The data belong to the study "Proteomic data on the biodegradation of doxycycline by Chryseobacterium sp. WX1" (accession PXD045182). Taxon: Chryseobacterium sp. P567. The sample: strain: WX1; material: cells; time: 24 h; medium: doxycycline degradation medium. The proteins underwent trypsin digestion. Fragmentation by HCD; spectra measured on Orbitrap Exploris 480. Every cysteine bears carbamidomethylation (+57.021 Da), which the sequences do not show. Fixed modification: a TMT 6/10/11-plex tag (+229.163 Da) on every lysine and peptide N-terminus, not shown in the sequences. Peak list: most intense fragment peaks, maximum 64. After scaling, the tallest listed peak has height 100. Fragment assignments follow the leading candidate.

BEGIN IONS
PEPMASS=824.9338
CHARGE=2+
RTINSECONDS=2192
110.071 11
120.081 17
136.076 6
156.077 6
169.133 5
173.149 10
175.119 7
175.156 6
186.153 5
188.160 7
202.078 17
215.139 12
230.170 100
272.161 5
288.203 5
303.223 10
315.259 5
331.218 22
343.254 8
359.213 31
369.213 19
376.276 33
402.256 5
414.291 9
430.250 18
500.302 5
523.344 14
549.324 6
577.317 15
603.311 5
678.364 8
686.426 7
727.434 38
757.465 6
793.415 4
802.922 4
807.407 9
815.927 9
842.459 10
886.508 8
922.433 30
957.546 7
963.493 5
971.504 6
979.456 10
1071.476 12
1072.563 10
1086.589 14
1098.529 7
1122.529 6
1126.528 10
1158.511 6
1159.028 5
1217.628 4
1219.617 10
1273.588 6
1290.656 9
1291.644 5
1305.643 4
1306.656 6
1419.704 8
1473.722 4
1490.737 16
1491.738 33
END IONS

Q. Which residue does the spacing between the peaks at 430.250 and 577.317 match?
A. That is a gap of 147.067, so it matches phenylalanine (F) (residue mass 147.068).

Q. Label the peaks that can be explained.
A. 376.28 -> y1; 523.34 -> y2; 727.43 -> y4; 842.46 -> y5; 971.50 -> y6; 1219.62 -> y8; 1290.66 -> y9; 359.21 -> b1; 430.25 -> b2; 577.32 -> b3; 678.36 -> b4; 807.41 -> b5; 922.43 -> b6; 979.46 -> b7; 1126.53 -> b8; 1273.59 -> b9; 331.22 -> a1; 402.26 -> a2; 549.32 -> a3; 1098.53 -> a8; 815.93 -> precursor-H2O^2; 120.08 -> imm(F); 230.17 -> intact tag

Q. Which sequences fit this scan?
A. EAFTEDGFFK
Confidence: confident, 99%

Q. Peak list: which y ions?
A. y1, y2, y4, y5, y6, y8 and y9.